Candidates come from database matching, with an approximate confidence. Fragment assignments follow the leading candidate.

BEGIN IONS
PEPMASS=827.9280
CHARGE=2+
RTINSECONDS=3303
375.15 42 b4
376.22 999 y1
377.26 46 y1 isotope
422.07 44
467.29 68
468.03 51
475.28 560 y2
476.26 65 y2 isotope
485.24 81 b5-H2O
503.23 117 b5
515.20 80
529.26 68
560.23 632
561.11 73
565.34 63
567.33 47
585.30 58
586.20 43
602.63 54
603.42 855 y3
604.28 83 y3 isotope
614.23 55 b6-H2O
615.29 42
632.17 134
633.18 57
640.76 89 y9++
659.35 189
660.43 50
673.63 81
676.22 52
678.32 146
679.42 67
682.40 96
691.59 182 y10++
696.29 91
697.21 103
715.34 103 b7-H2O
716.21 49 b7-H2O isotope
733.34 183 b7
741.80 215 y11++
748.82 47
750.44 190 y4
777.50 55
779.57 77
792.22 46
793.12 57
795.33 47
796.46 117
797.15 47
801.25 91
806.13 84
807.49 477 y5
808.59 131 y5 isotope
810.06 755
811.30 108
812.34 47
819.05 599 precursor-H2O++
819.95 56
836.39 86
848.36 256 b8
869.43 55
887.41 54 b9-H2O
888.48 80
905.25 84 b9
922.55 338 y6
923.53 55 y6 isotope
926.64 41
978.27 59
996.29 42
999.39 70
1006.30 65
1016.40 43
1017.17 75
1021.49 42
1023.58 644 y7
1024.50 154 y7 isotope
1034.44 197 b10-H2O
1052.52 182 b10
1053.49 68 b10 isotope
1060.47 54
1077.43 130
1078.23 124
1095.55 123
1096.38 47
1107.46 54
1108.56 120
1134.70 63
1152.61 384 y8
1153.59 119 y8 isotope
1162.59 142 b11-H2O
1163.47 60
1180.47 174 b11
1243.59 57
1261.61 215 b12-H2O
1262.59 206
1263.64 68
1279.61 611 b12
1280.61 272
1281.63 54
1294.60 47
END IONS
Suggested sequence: TATTQETDGFQVK[TMT6plex] (firm)
Molecular formula: C68[13C]4H116N17[15N]O26
Monoisotopic mass: 1653.8413 Da
Precursor error: +0.1 ppm
Backbone bonds with an ion: 11 of 12
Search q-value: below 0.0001
Source protein: SWI/SNF-related matrix-associated actin-dependent regulator of chromatin subfamily D member 1 (SMARCD1, Q96GM5)
Position in protein: 261-273
Order not shown by the fragments: T1-A2

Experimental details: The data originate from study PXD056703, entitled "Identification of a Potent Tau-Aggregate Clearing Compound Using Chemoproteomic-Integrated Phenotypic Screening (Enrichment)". The sample derives from Homo sapiens. The sample: strain: SH-SY5Y; material: cell lysate; extract: streptavidin enrichment of probe-labelled proteins. Peptides were generated by digestion with trypsin. Instrument: Orbitrap Fusion Lumos; fragmentation: CID. Fragment tolerance: 0.5 m/z.